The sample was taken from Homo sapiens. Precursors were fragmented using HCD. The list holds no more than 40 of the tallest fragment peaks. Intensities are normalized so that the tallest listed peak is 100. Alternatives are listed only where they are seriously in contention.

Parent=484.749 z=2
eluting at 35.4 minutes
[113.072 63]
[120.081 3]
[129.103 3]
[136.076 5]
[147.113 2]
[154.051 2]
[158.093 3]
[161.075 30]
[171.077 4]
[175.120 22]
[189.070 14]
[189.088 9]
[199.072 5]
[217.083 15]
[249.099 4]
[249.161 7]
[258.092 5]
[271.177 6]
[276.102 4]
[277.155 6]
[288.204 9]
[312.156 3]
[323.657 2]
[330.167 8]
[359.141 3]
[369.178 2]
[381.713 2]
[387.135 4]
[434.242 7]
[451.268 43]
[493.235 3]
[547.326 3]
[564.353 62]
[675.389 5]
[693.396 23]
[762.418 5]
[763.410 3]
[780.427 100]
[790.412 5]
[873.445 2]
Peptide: GMSEIYLR
Assignment confidence: high
Runners-up: none
PTMs: none
Molecular formula: C42H69N11O13S
Monoisotopic mass: 967.4797 Da
Explained intensity: 80%
Taxon: Homo sapiens
Observed mass: 967.483 Da
Residues the ladder does not order: G1-M2
Fragment assignments: y1 +R (175.120) | y2 +L (288.204) | y3 +Y (451.268) | y4 +I (564.353) | y5 +E (693.396) | y6 +S (780.427) | b2 +GM (189.070) | b3 +S (276.102) | y1-NH3 (158.093) | y2-NH3 (271.177) | y3-NH3 (434.242) | y4-NH3 (547.326) | y5-H2O (675.389) | y6-H2O (762.418) | y6-H2O^2 (381.713) | b3-H2O (258.092) | b4-H2O (387.135) | a2 (161.075) | internal SE-CO (189.088) | internal SE-H2O (199.072) | internal SE (217.083) | internal IY-CO (249.161) | internal IY (277.155) | internal SEI-H2O (312.156) | internal SEI (330.167) | Imm-Y (136.076)